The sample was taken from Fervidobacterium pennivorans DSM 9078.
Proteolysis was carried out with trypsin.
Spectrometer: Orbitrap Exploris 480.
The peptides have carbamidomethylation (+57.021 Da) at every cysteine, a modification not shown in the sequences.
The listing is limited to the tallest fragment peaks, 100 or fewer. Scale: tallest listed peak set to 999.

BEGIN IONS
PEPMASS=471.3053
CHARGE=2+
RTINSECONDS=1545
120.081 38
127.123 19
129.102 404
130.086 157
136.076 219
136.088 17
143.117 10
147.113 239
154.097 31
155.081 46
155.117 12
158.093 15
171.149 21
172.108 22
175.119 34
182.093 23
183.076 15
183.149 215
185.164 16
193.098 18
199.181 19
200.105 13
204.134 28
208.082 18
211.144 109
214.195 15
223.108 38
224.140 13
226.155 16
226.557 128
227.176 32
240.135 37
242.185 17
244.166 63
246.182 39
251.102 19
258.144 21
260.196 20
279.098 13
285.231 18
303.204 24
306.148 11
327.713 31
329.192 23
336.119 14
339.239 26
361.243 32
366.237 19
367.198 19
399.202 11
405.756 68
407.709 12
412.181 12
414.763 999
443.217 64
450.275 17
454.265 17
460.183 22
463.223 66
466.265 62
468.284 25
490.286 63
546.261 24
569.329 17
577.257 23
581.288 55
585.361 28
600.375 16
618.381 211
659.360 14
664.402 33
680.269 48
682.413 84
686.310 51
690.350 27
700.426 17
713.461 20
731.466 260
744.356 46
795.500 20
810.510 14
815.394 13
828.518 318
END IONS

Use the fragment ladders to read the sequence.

The precursor ion at m/z 471.3053 carries charge 2+, so its neutral mass is 940.596 Da.

Series: y; read from: C-terminus; start: water plus a proton (19.018):
y1 147.113: +128.095 = K
y2 260.196: +113.083 = L/I
y3 361.243: +101.047 = T
y4 490.286: +129.043 = E
y5 618.381: +128.095 = K
y6 731.466: +113.085 = L/I
y7 828.518: +97.052 = P
Last y ion to MH+: 113.09 = L/I

b series | from N-terminus | start H+ (1.007):
b2 211.144: +210.137 = possibly L/I + P
b ion 682.413: +471.269 = an open gap
b ion 795.500: +113.087 = L/I
Remaining mass between the last b ion and MH+ - H2O: 128.09 = K

We match the spectrum to IPLKETLK, calculated mass 940.596 Da. Note that the steps do not separate L from I.

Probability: 0.99
Peaks accounted for: y1-H2O = 129.102, y1-NH3 = 130.086, y1 = 147.113, a2 = 183.149, b2 = 211.144, KE-H2O internal = 240.135, y2-H2O = 242.185, KE internal = 258.144, y2 = 260.196, PLK internal = 339.239, y3 = 361.243, y6^2 = 366.237, y7-H2O^2 = 405.756, y7^2 = 414.763, PLKE internal = 468.284, y4 = 490.286, PLKET internal = 569.329, y5-H2O = 600.375, y5 = 618.381, b6-H2O = 664.402, b6 = 682.413, y6-H2O = 713.461, y6 = 731.466, b7 = 795.500, y7-H2O = 810.510, y7 = 828.518